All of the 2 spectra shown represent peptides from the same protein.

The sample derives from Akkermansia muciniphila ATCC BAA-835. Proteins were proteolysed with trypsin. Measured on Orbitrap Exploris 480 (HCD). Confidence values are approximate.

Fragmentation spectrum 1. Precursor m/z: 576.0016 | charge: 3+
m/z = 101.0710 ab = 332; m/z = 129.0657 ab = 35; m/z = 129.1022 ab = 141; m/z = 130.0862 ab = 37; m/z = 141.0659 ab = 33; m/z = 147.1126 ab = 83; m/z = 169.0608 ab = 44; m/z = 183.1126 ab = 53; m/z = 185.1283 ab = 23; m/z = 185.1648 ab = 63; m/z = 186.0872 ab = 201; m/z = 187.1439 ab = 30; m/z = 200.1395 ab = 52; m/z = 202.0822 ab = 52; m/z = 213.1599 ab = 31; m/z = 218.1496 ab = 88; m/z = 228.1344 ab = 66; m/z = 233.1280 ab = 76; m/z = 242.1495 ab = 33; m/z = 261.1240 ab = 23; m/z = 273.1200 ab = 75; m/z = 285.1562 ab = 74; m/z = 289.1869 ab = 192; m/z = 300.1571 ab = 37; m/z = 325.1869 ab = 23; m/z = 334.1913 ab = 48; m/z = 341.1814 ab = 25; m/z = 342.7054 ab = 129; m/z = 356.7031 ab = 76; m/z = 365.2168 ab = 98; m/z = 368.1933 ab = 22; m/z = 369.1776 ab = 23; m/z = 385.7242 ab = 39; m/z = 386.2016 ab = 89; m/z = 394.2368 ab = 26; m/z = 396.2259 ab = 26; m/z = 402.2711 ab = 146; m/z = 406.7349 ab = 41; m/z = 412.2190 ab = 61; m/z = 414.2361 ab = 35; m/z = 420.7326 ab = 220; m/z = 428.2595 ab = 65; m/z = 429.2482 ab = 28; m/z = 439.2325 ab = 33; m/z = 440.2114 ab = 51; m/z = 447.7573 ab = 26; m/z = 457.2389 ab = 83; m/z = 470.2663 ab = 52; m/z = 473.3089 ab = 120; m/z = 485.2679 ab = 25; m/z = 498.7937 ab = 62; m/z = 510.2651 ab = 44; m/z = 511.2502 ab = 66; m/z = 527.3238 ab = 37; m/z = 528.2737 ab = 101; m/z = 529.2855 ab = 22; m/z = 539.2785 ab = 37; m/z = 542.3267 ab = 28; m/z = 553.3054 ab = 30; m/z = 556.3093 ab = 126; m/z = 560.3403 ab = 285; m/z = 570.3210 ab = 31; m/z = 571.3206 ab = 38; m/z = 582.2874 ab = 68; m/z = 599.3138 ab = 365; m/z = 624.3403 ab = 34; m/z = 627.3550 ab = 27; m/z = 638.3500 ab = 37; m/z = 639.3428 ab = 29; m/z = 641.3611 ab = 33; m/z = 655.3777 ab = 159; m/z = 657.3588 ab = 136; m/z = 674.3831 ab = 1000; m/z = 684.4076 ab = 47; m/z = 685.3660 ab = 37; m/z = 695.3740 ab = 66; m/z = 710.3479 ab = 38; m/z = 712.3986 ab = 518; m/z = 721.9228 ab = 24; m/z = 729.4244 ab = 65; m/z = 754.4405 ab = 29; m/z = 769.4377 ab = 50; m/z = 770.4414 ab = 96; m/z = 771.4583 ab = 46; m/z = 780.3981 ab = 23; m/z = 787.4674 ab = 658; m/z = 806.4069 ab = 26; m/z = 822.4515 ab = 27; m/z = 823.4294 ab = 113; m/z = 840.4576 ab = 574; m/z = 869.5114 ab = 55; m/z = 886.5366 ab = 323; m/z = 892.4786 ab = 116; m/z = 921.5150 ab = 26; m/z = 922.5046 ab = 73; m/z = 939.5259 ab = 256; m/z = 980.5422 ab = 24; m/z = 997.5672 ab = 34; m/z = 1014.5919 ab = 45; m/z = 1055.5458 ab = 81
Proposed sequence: ANVKDALQVLNSALAAK
Chance of being right: 0.99
Identified fragments: {"101.0710": "immonium Q", "129.1022": "y1-18", "130.0862": "y1-17", "147.1126": "y1", "169.0608": "b2-17", "185.1283": "int. AL", "185.1648": "int. VL-28", "186.0872": "b2", "200.1395": "y2-18", "202.0822": "int. NS", "213.1599": "int. VL", "218.1496": "y2", "228.1344": "int. QV", "242.1495": "int. LQ", "273.1200": "int. NSA", "285.1562": "b3", "289.1869": "y3", "300.1571": "b6^2", "356.7031": "b7^2", "385.7242": "y8-17^2", "386.2016": "int. LNSA", "394.2368": "y8^2", "396.2259": "b4-17", "402.2711": "y4", "412.2190": "b8-17^2", "414.2361": "int. VKDA", "420.7326": "b8^2", "457.2389": "int. NVKD", "470.2663": "b9^2", "473.3089": "y5", "498.7937": "y10-18^2", "510.2651": "b5-18", "511.2502": "b5-17", "528.2737": "b5", "542.3267": "y6-18", "560.3403": "y6", "570.3210": "p-17^3", "571.3206": "a6", "582.2874": "b6-17", "599.3138": "b6", "657.3588": "y7-17", "674.3831": "y7", "684.4076": "a7", "695.3740": "b7-17", "712.3986": "b7", "770.4414": "y8-17", "787.4674": "y8", "822.4515": "b8-18", "823.4294": "b8-17", "840.4576": "b8", "869.5114": "y9-17", "886.5366": "y9", "921.5150": "b9-18", "922.5046": "b9-17", "939.5259": "b9", "997.5672": "y10-17", "1014.5919": "y10"}

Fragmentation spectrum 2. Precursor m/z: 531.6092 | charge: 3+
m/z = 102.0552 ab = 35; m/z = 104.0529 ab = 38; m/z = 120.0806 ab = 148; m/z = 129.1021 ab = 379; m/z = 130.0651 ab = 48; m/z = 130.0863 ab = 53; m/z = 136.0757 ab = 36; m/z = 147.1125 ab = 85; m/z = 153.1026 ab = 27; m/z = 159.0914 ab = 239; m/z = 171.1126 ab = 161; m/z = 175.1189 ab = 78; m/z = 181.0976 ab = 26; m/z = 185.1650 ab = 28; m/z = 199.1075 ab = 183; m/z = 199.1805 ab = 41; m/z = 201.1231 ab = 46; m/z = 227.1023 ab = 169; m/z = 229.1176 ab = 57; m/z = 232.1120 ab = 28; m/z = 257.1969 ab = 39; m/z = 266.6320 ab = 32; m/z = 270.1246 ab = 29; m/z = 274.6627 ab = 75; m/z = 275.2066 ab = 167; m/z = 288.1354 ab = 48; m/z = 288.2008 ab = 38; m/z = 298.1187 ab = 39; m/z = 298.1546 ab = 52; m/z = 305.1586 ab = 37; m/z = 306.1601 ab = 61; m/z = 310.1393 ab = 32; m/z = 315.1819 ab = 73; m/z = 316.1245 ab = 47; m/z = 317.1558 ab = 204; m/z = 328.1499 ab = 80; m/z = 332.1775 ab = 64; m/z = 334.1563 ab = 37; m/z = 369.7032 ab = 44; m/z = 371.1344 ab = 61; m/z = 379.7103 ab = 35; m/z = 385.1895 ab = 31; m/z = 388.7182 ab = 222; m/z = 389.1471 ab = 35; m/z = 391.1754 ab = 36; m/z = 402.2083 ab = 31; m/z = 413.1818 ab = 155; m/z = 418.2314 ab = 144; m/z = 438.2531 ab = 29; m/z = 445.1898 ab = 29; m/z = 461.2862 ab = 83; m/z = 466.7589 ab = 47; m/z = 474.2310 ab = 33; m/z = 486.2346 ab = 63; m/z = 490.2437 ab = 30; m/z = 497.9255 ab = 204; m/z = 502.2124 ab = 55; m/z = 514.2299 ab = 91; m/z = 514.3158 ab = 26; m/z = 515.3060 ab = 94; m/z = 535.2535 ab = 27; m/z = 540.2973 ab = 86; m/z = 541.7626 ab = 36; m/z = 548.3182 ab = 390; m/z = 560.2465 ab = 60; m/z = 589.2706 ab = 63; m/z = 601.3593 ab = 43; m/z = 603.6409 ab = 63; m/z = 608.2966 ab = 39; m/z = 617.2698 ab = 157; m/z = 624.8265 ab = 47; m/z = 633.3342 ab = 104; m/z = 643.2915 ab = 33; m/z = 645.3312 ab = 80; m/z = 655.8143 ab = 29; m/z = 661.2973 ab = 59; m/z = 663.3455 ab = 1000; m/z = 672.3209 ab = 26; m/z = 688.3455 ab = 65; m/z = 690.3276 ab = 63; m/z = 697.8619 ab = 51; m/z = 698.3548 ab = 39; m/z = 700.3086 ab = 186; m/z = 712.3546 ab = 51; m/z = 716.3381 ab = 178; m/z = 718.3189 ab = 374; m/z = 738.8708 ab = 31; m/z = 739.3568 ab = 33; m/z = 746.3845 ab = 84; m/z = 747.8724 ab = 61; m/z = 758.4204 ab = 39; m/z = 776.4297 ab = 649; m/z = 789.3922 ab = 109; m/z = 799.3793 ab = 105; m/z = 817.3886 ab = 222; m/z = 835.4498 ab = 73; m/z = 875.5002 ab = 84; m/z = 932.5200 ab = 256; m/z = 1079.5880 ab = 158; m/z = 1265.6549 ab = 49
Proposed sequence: TPEWFGVIDSWKK
Chance of being right: 0.99
Identified fragments: {"102.0552": "immonium E", "120.0806": "immonium F", "129.1021": "y1-18", "130.0863": "y1-17", "147.1125": "y1", "159.0914": "immonium W", "171.1126": "a2", "181.0976": "b2-18", "199.1075": "b2", "201.1231": "int. ID-28", "227.1023": "int. PE", "229.1176": "int. ID", "257.1969": "y2-18", "274.6627": "y4^2", "275.2066": "y2", "306.1601": "int. WF-28", "310.1393": "b3-18", "315.1819": "int. WK", "328.1499": "b3", "332.1775": "y5^2", "334.1563": "int. WF", "371.1344": "int. DSW-18", "379.7103": "y6-18^2", "388.7182": "y6^2", "389.1471": "int. DSW", "391.1754": "int. WFG", "413.1818": "int. PEW", "438.2531": "y7^2", "461.2862": "y3", "466.7589": "y8^2", "486.2346": "a4", "490.2437": "int. WFGV", "497.9255": "y12^3", "514.2299": "b4", "540.2973": "y9^2", "548.3182": "y4", "560.2465": "int. PEWF", "617.2698": "int. PEWFG", "624.8265": "y10-17^2", "633.3342": "y10^2", "643.2915": "b5-18", "645.3312": "y5-18", "661.2973": "b5", "663.3455": "y5", "690.3276": "a6", "697.8619": "y11^2", "700.3086": "b6-18", "716.3381": "int. PEWFGV", "718.3189": "b6", "746.3845": "y12^2", "758.4204": "y6-18", "776.4297": "y6", "789.3922": "a7", "799.3793": "b7-18", "817.3886": "b7", "875.5002": "y7", "932.5200": "y8", "1079.5880": "y9", "1265.6549": "y10"}

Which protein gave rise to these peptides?
Acetolactate synthase (Amuc_1650, B2UM25).

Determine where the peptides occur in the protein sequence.
ANVKDALQVLNSALAAK (332-348), TPEWFGVIDSWKK (360-372).

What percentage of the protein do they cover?
30 of the 617 residues, or 5%.